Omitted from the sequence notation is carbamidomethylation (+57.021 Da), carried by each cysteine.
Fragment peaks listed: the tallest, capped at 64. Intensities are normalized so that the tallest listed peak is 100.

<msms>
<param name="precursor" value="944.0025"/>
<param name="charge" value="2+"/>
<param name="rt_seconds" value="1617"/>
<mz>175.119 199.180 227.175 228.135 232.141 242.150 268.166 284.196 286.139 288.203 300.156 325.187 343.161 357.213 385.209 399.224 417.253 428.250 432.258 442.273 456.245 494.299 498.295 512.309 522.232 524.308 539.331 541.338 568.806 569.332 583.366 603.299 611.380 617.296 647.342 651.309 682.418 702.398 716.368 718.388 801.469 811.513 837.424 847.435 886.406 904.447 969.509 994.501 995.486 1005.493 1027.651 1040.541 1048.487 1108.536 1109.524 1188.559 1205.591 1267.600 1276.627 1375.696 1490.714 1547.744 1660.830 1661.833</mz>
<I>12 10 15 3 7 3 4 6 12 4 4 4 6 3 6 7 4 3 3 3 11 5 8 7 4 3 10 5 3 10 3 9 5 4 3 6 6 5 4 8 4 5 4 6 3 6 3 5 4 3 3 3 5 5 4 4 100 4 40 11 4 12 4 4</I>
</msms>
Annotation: 175.119 -> y1, 199.180 -> a2, 227.175 -> b2, 232.141 -> y2, 268.166 -> int(VAP), 284.196 -> int(LLG), 286.139 -> int(LGD), 343.161 -> int(GDVA), 385.209 -> int(LGDV), 399.224 -> int(LLGD), 432.258 -> y4, 494.299 -> b5-H2O, 512.309 -> b5, 603.299 -> y11²⁺, 611.380 -> b6, 647.342 -> y6, 682.418 -> b7, 718.388 -> y7, 847.435 -> y8, 994.501 -> y9, 1108.536 -> y10, 1188.559 -> y11-NH3, 1205.591 -> y11, 1276.627 -> y12, 1375.696 -> y13, 1490.714 -> y14, 1547.744 -> y15, 1660.830 -> y16, 1661.833 -> y16 13C
Candidate peptides:
1. LLLGDVAPNFEANTTVGR (99%)
Calculated monoisotopic mass: 1885.9898 Da | Mass error: +0.4 ppm | Bond coverage: 14 of 17 | From protein: Peroxiredoxin-6 (PRDX6, P30041) | Location: 5-22 | Species: Homo sapiens | Neutral mass: 1885.990 Da | Order not fixed by the main ion series: N13-T14, T15-V16

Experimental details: Organism(s): Homo sapiens. Experimental condition: run type: fraction series; strain: Jurkat; material: cell lysate; extract: ubiquitinated peptides (COFRADIC enrichment); method: Q Exactive. The technique used to fragment the peptides was HCD.